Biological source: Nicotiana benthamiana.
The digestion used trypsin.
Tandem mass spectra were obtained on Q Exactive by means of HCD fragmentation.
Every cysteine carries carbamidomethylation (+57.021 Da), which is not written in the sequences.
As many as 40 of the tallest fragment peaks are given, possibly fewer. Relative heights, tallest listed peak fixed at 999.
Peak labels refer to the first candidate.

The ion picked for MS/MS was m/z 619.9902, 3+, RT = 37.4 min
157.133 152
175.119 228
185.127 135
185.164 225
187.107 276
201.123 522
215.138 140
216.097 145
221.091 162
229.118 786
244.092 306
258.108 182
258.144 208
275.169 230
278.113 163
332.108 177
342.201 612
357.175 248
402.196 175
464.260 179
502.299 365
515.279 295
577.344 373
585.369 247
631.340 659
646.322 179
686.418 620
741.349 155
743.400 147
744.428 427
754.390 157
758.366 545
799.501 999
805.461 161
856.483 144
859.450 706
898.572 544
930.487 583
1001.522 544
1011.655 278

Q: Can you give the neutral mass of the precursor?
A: (m/z − 1.00728) × 3 = 1856.949 Da.

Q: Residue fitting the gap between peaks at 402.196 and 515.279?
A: A residue mass of 113.084, that of leucine or isoleucine (L/I), matches the observed gap of 113.083.

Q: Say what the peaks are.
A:
b2 187.107
internal AAD 258.108
y2-NH3 258.144
y2 275.169
internal IQD 357.175
b4 402.196
y4 502.299
b5 515.279
y5 631.340
y6 744.428
b7 758.366
y7 859.450
y8 930.487
y9 1001.522

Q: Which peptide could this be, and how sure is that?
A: VSTNIQDVAADIENIQK (confidence 99%)
Probable co-eluting peptide: VELVITSPLLR, charge 2, m/z 620.39; its peaks: y1 175.119, b2 229.118, b3 342.201, y5 585.369, y6 686.418, y7 799.501, y8 898.572, y9 1011.655